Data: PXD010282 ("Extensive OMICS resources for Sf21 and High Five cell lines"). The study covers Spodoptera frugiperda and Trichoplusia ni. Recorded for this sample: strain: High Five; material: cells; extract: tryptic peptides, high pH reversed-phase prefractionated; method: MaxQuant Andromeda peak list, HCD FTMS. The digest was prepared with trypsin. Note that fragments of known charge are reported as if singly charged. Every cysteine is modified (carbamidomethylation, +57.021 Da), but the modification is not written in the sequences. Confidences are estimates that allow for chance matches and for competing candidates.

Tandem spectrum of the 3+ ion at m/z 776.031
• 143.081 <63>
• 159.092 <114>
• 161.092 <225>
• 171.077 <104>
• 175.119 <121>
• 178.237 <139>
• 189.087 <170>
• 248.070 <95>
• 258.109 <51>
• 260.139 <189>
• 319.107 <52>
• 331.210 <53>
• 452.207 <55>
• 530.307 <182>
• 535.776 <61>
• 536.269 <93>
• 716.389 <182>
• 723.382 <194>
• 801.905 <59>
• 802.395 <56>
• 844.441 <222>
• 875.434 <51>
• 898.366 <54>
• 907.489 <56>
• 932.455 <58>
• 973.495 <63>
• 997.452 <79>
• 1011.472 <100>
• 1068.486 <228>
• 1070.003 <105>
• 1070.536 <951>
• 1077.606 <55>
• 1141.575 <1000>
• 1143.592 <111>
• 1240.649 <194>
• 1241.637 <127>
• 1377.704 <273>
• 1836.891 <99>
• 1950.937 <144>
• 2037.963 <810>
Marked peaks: 175.119 = y1, 331.210 = y3, 530.307 = y5, 716.389 = y6, 844.441 = y7, 973.495 = y8, 1070.536 = y9, 535.776 = y9++, 1141.575 = y10, 1240.649 = y11, 1377.704 = y12, 189.087 = b2, 171.077 = b2-H2O, 258.109 = b3-H2O, 161.092 = a2, 248.070 = internal SC, 319.107 = internal SCA, 452.207 = internal WQH, 159.092 = immonium W
Assignment: TSSCAQWQHVAPEQWAQGVR
Match confidence: near certain
Modifications: only the fixed ones | Monoisotopic mass: 2325.0709 Da | Backbone bonds with an ion: 11 of 19 | Protein match: Ribosome biogenesis protein BOP1 homolog (LOC113506586, A0A7E5WWI9) | Position in protein: 594-613 | Species: Trichoplusia ni | Observed mass: 2325.071 Da